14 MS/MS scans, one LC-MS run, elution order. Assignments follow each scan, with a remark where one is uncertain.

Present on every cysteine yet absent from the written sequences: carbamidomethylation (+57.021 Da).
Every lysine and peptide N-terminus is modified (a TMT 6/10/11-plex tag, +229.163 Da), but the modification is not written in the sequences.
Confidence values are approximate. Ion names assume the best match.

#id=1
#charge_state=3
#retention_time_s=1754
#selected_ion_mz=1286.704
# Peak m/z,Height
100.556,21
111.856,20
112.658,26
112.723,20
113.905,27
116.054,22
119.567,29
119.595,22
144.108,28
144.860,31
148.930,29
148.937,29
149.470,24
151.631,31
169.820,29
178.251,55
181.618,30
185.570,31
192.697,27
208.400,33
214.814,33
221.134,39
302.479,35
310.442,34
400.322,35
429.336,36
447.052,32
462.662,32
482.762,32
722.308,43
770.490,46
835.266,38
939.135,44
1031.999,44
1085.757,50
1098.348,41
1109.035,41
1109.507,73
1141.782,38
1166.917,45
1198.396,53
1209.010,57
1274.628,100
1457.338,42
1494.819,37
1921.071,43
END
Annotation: -
Leading candidate: no peptide assigned

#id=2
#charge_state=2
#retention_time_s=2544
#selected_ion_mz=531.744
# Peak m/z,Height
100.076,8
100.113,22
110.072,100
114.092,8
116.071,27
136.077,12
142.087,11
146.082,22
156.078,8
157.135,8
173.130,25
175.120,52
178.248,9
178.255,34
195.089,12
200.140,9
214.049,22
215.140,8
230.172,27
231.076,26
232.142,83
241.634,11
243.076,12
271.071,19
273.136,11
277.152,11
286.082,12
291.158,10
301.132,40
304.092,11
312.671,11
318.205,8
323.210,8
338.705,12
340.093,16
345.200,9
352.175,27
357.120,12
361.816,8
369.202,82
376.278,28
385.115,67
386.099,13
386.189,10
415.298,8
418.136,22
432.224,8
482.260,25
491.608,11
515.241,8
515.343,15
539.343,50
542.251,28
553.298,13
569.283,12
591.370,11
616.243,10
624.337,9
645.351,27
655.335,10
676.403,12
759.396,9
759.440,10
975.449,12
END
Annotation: -
Leading candidate: unidentified

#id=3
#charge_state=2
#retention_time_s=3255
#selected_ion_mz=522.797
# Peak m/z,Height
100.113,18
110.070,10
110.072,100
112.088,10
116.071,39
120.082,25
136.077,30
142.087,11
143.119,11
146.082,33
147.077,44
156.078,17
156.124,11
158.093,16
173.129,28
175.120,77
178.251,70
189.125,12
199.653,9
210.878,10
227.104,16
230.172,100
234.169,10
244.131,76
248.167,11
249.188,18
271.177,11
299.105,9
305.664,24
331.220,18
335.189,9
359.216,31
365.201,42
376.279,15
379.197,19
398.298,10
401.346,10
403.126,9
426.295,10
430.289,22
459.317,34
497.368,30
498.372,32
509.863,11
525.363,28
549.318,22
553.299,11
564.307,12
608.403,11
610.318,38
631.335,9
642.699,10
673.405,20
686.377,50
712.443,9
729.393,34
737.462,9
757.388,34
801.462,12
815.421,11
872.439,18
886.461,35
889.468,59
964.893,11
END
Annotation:
m/z 175.120: y1 +R
m/z 549.318: y5
m/z 686.377: y6 +H
m/z 359.216: b1 +E
m/z 553.299: b3 +HG
m/z 610.318: b4 +G
m/z 305.664: b4++
m/z 757.388: b5 +F
m/z 379.197: b5++
m/z 158.093: y1-NH3
m/z 271.177: y2-NH3
m/z 331.220: a1
m/z 729.393: a5
m/z 110.072: imm. H
m/z 112.088: imm. R-NH3
m/z 120.082: imm. F
m/z 230.172: tag ion
Leading candidate: EHGGFLR - likely

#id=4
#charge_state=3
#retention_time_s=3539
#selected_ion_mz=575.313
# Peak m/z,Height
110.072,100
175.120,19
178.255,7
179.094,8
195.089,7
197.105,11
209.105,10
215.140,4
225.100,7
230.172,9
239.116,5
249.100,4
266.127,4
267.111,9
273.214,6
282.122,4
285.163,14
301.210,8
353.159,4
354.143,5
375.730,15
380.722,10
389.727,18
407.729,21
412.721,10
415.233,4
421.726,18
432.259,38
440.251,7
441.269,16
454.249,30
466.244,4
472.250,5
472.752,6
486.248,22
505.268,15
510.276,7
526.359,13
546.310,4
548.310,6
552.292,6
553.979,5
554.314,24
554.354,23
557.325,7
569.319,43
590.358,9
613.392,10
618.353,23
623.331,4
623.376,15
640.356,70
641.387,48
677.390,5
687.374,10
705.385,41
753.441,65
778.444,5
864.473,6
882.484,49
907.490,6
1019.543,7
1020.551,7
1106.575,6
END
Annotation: -
Leading candidate: unassigned

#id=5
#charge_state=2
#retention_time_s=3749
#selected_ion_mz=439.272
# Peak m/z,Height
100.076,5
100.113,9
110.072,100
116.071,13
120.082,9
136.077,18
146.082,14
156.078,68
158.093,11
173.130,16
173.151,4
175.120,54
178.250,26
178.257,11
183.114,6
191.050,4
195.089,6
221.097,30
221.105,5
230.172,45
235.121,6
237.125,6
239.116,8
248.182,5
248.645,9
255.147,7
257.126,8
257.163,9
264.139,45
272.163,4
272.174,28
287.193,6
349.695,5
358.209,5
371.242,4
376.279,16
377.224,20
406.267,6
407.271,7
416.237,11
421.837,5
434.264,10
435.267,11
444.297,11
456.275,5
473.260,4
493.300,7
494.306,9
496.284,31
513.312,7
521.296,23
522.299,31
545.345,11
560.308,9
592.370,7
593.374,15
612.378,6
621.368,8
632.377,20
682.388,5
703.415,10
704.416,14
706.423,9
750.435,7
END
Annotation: -
Leading candidate: no peptide assigned

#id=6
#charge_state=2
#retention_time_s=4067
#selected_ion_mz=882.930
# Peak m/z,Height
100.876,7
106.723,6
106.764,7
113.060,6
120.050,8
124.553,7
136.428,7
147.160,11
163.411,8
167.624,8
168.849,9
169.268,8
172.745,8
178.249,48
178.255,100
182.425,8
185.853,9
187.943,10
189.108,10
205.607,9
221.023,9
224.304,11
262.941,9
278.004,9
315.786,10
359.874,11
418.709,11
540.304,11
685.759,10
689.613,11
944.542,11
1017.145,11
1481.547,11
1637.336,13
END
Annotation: -
Leading candidate: not identified

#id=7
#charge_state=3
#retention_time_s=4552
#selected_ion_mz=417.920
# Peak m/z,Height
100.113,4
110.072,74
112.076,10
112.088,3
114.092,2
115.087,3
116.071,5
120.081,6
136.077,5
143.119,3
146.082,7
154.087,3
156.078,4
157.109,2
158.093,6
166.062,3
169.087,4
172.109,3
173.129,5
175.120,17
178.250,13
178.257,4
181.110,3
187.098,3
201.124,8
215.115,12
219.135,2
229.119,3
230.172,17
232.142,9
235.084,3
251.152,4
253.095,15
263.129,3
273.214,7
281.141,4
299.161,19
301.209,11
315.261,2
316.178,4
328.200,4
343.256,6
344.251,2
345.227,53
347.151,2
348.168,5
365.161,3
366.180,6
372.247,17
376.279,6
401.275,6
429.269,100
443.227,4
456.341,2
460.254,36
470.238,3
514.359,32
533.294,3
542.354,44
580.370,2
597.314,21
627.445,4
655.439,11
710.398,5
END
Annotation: -
Leading candidate: unassigned

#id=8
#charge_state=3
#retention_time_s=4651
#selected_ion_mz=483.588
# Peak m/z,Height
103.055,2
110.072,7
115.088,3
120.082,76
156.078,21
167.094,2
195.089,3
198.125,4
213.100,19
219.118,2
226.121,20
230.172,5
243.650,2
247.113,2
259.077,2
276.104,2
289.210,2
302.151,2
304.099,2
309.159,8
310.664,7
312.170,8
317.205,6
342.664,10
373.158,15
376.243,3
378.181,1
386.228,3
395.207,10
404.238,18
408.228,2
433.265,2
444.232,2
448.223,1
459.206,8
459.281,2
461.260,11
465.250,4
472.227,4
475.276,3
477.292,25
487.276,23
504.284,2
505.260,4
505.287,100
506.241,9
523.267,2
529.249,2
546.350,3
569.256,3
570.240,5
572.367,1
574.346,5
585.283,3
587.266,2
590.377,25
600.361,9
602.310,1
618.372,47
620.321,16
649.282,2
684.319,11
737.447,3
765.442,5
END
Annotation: -
Leading candidate: no peptide assigned

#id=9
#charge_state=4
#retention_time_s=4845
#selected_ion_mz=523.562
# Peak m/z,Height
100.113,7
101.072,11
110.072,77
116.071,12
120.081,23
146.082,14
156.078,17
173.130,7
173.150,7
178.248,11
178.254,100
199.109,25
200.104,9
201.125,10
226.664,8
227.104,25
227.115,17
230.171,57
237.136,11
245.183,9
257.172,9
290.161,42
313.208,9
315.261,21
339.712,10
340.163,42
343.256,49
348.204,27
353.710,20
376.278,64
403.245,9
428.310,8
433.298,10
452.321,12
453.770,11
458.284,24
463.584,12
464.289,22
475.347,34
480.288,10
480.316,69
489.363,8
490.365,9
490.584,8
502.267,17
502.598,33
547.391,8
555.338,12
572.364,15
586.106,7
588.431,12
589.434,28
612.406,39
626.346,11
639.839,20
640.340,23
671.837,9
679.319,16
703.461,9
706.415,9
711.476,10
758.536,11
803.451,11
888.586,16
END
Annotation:
m/z 376.278: y1 +K
m/z 475.347: y2 +V
m/z 612.406: y3 +H
m/z 711.476: y4 +V
m/z 343.256: b1 +L
m/z 480.316: b2 +H
m/z 706.415: b4 +PE
m/z 353.710: b4++
m/z 403.245: b5++ +V
m/z 453.770: b6++ +T
m/z 315.261: a1
m/z 452.321: a2
m/z 101.072: imm. Q
m/z 110.072: imm. H
m/z 120.081: imm. F
m/z 230.171: tag ion
Leading candidate: LHPEVTAQFQVHVK - confident

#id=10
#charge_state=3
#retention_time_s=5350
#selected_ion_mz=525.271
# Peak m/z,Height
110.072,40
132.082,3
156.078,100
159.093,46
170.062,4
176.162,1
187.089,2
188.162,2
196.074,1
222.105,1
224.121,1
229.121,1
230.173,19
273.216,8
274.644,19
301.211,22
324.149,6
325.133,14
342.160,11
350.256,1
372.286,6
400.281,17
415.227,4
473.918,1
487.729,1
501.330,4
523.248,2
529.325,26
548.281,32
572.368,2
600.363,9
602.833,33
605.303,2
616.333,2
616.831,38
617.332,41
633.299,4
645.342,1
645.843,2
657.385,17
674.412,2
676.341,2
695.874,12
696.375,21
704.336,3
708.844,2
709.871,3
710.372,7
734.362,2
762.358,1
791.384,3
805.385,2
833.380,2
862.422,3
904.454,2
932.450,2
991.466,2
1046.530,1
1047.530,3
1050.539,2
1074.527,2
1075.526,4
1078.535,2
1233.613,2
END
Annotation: -
Leading candidate: none found

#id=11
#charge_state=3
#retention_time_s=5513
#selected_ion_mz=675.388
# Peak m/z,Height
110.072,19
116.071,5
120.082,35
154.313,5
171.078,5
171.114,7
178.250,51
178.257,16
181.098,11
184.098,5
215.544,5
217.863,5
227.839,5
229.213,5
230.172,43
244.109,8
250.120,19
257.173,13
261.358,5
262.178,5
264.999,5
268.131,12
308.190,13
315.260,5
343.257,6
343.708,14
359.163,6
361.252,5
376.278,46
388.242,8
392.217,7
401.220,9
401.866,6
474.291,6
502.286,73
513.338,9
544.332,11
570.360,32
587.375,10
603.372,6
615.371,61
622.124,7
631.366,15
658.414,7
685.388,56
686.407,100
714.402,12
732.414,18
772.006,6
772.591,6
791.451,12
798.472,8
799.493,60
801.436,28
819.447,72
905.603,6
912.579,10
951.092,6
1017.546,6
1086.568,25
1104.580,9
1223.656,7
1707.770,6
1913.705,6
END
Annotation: -
Leading candidate: no reliable match

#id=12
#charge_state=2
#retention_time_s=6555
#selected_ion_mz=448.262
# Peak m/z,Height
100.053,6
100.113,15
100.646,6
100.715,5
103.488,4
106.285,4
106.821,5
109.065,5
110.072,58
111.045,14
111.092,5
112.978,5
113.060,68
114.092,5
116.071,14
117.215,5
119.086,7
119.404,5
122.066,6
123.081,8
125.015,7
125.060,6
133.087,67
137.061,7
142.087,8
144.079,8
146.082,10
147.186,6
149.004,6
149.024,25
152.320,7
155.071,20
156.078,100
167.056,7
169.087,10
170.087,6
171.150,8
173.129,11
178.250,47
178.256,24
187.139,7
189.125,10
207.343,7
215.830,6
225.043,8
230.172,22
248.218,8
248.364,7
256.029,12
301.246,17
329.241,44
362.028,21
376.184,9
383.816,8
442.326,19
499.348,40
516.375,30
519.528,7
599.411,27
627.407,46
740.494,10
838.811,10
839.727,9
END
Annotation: -
Leading candidate: unassigned

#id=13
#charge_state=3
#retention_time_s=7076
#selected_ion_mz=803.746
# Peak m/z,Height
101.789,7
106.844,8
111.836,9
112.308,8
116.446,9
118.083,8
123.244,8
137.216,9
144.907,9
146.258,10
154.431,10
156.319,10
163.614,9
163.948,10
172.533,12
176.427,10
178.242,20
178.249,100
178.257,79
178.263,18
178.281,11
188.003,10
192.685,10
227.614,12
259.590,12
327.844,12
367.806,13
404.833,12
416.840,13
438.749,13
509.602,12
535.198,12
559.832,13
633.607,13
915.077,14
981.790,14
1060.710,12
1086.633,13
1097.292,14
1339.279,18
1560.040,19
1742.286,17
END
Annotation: -
Leading candidate: unidentified

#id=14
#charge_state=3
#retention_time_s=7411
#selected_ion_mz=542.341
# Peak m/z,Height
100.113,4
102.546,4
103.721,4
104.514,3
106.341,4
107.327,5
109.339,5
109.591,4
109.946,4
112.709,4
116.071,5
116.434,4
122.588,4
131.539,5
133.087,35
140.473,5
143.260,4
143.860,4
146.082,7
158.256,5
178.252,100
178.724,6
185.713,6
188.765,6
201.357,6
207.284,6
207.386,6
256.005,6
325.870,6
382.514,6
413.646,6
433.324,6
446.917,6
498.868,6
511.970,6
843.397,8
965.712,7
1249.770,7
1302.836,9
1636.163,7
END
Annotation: -
Leading candidate: not identified

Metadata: The sample comes from Desulfitobacterium hafniense DCB-2. Sample conditions: strain: DCB-2; material: cells; extract: OFF-Gel peptide fraction; fraction: 10. Protein cleavage by trypsin. Fragmentation was carried out by HCD, with Orbitrap Fusion Lumos as the instrument.